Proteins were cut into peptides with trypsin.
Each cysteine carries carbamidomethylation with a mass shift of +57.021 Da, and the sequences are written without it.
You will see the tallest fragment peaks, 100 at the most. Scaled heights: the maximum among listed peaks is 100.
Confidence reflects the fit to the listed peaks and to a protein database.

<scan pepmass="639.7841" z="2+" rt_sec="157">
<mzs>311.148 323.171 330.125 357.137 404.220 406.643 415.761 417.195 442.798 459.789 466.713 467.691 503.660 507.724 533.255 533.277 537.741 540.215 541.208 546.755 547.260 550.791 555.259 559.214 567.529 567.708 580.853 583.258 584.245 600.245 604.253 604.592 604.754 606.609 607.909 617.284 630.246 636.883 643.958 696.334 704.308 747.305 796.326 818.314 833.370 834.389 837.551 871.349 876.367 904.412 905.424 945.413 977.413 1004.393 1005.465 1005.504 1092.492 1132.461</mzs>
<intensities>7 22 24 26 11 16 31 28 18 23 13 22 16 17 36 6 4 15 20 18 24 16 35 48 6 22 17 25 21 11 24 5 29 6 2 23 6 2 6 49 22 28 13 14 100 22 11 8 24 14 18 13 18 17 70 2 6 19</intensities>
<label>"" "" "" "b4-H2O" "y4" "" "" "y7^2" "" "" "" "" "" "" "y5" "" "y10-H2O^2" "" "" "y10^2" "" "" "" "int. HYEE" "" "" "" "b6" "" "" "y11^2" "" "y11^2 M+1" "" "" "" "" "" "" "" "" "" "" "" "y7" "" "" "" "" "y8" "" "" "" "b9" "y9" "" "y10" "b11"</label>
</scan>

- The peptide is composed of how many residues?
  12 amino acid residues.

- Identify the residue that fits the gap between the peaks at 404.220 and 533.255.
  Observed difference: 129.035. Matching residue: glutamate (E). Residue mass: 129.043.

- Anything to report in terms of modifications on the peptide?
  Nope.

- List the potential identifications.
    ADSTAHYEEAGK (very strong, 99%)

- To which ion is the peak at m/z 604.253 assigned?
  Ion: y11^2. m/z: 604.253. Corresponds to the last 11 residues (DSTAHYEEAGK), charge 2+.

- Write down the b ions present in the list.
  b6, b9 and b11.

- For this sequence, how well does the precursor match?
  The calculated m/z equals 639.7835; accordingly, the error equals +1.0 ppm.